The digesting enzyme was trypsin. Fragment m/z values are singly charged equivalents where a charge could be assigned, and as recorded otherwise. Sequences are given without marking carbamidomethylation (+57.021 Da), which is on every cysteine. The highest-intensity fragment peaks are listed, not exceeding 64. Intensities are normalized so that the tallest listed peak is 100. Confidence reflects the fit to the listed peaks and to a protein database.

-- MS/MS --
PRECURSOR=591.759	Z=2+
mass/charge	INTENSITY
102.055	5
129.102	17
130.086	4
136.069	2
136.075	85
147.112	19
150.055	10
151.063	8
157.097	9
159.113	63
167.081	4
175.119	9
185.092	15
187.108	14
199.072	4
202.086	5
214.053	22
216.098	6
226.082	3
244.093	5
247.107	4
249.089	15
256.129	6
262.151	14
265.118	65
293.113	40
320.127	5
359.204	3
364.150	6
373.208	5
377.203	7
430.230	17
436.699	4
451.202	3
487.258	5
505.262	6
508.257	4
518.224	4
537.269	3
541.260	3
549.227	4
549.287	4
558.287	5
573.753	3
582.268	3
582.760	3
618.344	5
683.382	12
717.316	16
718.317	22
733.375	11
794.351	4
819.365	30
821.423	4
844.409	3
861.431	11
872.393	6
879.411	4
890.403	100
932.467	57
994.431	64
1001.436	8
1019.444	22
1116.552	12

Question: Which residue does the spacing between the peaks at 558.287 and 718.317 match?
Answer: The two peaks differ by 160.030; this matches cysteine (C) with carbamidomethylation, residue mass 160.031.

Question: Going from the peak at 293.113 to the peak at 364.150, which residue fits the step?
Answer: The residue mass of alanine (A) is 71.037, which matches the gap of 71.037.

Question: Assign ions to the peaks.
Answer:
| m/z | ion |
|---|---|
| 147.112 | y1 +K |
| 373.208 | y3 +PE |
| 430.230 | y4 +G |
| 558.287 | y5 +Q |
| 718.317 | y6 +C |
| 819.365 | y7 +T |
| 890.403 | y8 +A |
| 1019.444 | y9 +E |
| 293.113 | b2 +YE |
| 364.150 | b3 +A |
| 129.102 | y1-H2O |
| 130.086 | y1-NH3 |
| 541.260 | y5-NH3 |
| 872.393 | y8-H2O |
| 436.699 | y8-H2O(2+) |
| 1001.436 | y9-H2O |
| 265.118 | a2 |
| 102.055 | imm(E) |
| 136.075 | imm(Y) |

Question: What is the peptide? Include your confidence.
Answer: YEATCQGPEK, probability 0.99

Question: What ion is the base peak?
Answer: m/z: 890.403 | Ion: y8 | Description: the last 8 residues (ATCQGPEK), charge 1+

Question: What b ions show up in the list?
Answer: b2 and b3.

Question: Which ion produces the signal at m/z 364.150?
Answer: Ion b3 is the peak at m/z 364.150: the first 3 residues (YEA), charge 1+.

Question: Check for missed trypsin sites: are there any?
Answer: Count: 0.